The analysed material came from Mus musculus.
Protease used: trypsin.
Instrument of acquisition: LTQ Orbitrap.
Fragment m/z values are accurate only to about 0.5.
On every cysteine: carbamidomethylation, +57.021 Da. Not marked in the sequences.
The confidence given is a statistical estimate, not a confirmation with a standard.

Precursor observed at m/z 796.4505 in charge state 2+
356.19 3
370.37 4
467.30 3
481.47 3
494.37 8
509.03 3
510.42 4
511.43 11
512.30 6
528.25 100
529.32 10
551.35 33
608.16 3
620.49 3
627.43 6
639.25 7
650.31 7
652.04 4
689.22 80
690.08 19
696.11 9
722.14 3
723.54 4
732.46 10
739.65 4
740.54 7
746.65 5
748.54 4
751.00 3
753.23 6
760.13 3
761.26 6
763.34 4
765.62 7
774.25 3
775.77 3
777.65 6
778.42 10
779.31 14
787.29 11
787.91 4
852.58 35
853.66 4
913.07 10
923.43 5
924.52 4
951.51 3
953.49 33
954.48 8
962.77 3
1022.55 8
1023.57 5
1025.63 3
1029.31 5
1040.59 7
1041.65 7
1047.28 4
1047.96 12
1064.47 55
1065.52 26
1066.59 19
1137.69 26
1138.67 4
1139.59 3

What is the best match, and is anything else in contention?
LQNVAITGPAVPYSR[+6.0201] (confidence 99%)

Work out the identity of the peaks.
- b3, 356.19
- y4, 528.25
- y4 13C, 529.32
- y5, 627.43
- b6, 639.25
- b7-NH3, 723.54
- b7, 740.54
- y7-NH3, 778.42
- b8-H2O, 779.31
- parent-H2O^2+, 787.29
- y8, 852.58
- y8 13C, 853.66
- y9, 953.49
- y9 13C, 954.48
- b11, 1064.47
- b11 13C, 1065.52
- y11, 1137.69
- y11 13C, 1138.67

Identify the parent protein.
E3 ubiquitin-protein ligase NEDD4 (Nedd4, P46935), residues 493 to 507.

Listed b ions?
b3, b6, b7 and b11.